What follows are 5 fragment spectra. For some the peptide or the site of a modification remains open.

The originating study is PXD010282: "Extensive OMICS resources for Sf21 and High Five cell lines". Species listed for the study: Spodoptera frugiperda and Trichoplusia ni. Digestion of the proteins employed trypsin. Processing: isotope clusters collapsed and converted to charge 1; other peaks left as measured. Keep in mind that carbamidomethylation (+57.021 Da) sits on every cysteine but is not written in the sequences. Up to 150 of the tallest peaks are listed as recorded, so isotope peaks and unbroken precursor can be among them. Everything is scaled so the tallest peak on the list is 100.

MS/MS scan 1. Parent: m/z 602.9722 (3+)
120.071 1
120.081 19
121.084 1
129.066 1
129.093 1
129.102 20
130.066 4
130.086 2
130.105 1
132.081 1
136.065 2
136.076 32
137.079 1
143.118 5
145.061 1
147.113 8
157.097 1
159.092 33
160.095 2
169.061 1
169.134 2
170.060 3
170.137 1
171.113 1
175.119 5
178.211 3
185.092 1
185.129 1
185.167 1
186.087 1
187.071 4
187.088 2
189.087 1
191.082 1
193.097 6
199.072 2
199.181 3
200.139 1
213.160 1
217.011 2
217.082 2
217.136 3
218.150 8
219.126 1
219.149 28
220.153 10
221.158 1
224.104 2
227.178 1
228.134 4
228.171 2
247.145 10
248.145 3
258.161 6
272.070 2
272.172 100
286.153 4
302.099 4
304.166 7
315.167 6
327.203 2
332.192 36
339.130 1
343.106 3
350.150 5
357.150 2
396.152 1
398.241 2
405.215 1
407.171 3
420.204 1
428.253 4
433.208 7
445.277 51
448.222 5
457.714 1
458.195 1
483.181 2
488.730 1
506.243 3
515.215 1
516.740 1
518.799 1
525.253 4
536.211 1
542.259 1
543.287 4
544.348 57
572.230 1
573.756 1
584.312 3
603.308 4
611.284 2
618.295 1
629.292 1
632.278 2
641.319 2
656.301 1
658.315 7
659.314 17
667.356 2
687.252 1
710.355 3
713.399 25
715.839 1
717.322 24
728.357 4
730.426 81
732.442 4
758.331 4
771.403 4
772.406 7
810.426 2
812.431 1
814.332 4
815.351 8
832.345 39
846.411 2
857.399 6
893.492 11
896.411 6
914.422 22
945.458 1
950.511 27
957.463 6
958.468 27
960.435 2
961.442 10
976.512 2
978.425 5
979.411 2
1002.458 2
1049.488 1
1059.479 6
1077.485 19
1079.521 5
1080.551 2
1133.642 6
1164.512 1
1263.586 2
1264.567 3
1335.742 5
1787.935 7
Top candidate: VKN(+0.98)GPSGSEGYWVINAK, 95%
Modifications: deamidation on N3
Error: -0.0 ppm
Cleavages seen: 11 of 16
Species: Trichoplusia ni
Matched peaks: 129.10 y1-H2O, 130.09 y1-NH3, 130.11 y1-H2O+i, 136.08 immonium Y, 137.08 immonium Y+i, 145.06 int SG, 147.11 y1, 157.10 int PS-CO, 159.09 immonium W, 160.10 immonium W+i, 169.06 int EG-H2O, 185.09 int PS, 185.17 int VI-CO, 186.09 int NA, 187.07 int EG, 189.09 int SE-CO, 199.07 int SE-H2O, 200.14 y2-H2O, 213.16 int VI, 217.08 int SE, 218.15 y2, 228.13 int IN, 228.17 b2, 258.16 int WV-CO, 286.15 int WV, 315.17 y3-NH3, 327.20 int VIN, 332.19 y3, 350.15 int YW, 398.24 int VINA, 407.17 int GYW, 428.25 y4-NH3, 445.28 y4, 457.71 b10²⁺, 506.24 int GYWV, 536.21 int EGYW, 544.35 y5, 641.32 b7, 713.40 y6-NH3, 728.36 b8, 730.43 y6, 857.40 b9, 893.49 y7, 896.41 b10-H2O, 914.42 b10, 950.51 y8, 1049.49 a11, 1059.48 b11-H2O, 1077.49 b11

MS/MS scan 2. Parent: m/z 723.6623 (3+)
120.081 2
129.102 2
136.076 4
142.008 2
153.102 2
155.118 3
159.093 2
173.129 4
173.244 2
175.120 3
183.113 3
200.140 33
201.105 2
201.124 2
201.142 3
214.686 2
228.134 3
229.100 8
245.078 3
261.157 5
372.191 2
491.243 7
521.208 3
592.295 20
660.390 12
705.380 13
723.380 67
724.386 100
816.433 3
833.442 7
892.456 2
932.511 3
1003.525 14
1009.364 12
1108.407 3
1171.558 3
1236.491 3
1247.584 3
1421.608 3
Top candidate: NIPMYEDDEEVQITTENK picked at isotope +1, 90%
Modifications: none
Cleavages seen: 7 of 17
Species: Trichoplusia ni
Matched peaks: 129.10 y1-H2O, 136.08 immonium Y, 200.14 a2, 201.11 int PM-CO, 201.14 a2+i, 228.13 b2, 229.10 int PM, 245.08 int ED, 261.16 y2, 372.19 y3-H2O, 491.24 y4, 521.21 int PMYE, 592.30 y5, 705.38 y6, 833.44 y7, 932.51 y8, 1236.49 b10

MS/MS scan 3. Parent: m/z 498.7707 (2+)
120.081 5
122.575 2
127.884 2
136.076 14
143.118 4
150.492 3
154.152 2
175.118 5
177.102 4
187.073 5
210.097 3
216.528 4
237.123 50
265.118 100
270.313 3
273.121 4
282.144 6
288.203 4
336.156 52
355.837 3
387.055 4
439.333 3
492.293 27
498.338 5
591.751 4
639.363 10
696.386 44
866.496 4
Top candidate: EGLGFGFLR picked at isotope +1, 99%
Modifications: none
Cleavages seen: 7 of 8
Matched peaks: 120.08 immonium F, 175.12 y1, 187.07 b2, 282.14 b3-H2O, 288.20 y2, 492.29 y4, 639.36 y5, 696.39 y6, 866.50 y8

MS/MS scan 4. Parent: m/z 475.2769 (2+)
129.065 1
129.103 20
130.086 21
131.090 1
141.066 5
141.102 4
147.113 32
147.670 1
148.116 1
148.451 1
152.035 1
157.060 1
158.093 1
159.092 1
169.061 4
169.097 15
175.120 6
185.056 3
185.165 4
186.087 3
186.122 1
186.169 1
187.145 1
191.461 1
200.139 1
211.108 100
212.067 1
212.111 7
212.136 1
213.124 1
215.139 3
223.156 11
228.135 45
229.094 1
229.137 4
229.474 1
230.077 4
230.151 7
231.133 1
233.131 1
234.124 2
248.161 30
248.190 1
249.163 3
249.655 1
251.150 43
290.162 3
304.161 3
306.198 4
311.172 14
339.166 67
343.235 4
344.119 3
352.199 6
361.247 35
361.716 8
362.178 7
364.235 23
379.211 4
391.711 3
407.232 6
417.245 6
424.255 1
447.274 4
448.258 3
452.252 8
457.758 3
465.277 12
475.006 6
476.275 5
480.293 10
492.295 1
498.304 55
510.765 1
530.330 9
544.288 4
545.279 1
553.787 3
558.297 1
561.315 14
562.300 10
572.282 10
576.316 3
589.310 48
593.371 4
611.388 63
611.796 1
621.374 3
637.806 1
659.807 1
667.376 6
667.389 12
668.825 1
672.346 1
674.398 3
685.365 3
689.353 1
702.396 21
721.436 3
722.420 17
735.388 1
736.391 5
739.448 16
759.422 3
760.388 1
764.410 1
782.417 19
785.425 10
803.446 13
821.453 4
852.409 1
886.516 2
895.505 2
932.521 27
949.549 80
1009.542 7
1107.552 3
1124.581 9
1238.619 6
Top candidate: LN(-17.03)QLHLTK, 70%
Matched peaks: 129.10 y1-H2O, 130.09 y1-NH3, 131.09 y1-NH3+i, 147.11 y1, 148.12 y1+i, 187.15 int LT-CO, 211.11 b2, 212.11 b2+i, 215.14 int LT, 223.16 int LH-CO, 230.15 y2-H2O, 231.13 y2-NH3, 248.16 y2, 249.16 y2+i, 249.66 y4²⁺, 251.15 int LH, 306.20 y5²⁺, 311.17 a3, 339.17 b3, 343.24 y3-H2O, 352.20 int HLT, 361.25 y3, 361.72 y6-NH3²⁺, 364.24 int LHL, 379.21 int QLH, 424.26 a4, 452.25 b4, 480.29 y4-H2O, 492.30 int QLHL, 498.30 y4, 561.32 a5, 572.28 b5-NH3, 589.31 b5, 611.39 y5, 674.40 a6, 685.37 b6-NH3, 702.40 b6, 721.44 y6-H2O, 722.42 y6-NH3, 739.45 y6, 785.43 b7-H2O, 803.45 b7, 949.55 p

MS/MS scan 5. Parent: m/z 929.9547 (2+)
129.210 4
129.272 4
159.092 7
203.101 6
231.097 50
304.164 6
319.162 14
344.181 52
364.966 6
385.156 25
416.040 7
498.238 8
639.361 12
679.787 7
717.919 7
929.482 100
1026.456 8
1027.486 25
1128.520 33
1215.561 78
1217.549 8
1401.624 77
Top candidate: TELLWSTGDTDVHVER picked at isotope +1, 99%
Modifications: none
Cleavages seen: 8 of 15
Species: Trichoplusia ni
Matched peaks: 159.09 immonium W, 203.10 a2, 231.10 b2, 304.16 y2, 344.18 b3, 639.36 y5, 1027.49 y9, 1128.52 y10, 1215.56 y11, 1401.62 y12